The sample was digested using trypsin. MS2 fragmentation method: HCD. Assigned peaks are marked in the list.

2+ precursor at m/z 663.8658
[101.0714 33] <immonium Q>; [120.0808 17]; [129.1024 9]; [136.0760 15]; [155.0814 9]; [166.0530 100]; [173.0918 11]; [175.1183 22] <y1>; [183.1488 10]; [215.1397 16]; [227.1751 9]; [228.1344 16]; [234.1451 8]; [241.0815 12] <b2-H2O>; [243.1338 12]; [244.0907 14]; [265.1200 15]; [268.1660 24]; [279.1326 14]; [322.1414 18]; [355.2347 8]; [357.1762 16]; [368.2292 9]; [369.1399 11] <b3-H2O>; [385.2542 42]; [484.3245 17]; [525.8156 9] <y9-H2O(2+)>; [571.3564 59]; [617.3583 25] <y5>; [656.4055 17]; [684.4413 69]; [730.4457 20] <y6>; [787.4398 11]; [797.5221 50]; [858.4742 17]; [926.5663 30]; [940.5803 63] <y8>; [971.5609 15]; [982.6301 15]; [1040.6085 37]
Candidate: EEQPLLSLIER (prob. 0.90)
Chemical formula: C58H99N15O20
Theoretical neutral mass: 1325.7191 Da
Error: -1.5 ppm
Cleavages seen: 4 of 10
Neutral mass: 1325.717 Da
Looks chimeric with: ATLNELLSVPIR (2+, m/z 663.40): 173.0918 (b2) | 385.2542 (y3) | 484.3245 (y4) | 571.3564 (y5) | 684.4413 (y6) | 797.5221 (y7) | 926.5663 (y8) | 1040.6085 (y9)